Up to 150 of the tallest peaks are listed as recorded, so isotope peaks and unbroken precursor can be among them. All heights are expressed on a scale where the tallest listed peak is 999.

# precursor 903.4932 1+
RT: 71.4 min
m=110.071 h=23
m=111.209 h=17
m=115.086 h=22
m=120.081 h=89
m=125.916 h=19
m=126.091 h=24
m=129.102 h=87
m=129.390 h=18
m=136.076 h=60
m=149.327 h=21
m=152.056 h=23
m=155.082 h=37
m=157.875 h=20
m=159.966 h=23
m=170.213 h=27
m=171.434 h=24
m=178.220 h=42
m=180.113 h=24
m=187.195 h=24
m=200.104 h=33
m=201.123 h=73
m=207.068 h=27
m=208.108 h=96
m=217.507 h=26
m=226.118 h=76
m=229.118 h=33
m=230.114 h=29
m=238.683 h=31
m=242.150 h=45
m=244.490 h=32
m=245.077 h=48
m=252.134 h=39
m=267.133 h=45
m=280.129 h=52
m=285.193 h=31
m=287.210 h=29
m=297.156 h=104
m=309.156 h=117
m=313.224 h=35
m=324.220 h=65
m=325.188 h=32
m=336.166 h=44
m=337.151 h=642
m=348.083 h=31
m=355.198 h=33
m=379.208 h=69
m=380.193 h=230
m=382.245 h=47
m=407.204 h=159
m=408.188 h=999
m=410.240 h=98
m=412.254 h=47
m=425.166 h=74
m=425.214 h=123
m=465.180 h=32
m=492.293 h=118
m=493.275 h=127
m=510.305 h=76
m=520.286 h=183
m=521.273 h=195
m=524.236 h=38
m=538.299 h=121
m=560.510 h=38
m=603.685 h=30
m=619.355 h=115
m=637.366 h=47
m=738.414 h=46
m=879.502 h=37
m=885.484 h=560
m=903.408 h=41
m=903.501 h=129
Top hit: QPAGAIVTF
Est. probability: 99%
Other possibilities: none
Molecular formula: C42H66N10O12
Calculated monoisotopic mass: 902.4862 Da
Mass error: -0.3 ppm
Matched intensity: 62%
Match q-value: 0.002
From protein: Tensin-2 (TNS2, Q63HR2)
Residues: 1391-1399
Residues the ladder does not order: Q1-P2, G4-A5
Peak labels: y2 = 267.13, b2 = 226.12, b3 = 297.16, b5 = 425.21, b6 = 538.30, b7 = 637.37, b8 = 738.41, b4-H2O = 336.17, b4-NH3 = 337.15, b5-H2O = 407.20, b5-NH3 = 408.19, b6-H2O = 520.29, b6-NH3 = 521.27, b7-H2O = 619.36, a6 = 510.31, p-H2O = 885.48, internal-AGA = 200.10, internal-VT = 201.12, internal-GAI = 242.15, internal-PAGAI = 410.24, imm(F) = 120.08

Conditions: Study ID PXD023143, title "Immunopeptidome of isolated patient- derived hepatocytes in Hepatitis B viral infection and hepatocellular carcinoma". Sample from Homo sapiens. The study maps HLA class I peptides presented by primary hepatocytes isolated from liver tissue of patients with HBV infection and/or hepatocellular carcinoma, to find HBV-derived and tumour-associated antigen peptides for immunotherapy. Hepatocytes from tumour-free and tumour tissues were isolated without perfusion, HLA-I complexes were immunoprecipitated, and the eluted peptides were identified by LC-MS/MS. Conditions of this sample: extract: HLA-I bound peptides (immunoprecipitation). No protease step here; the peptides were measured undigested. Instrument: Orbitrap Fusion Lumos (fragmentation by HCD).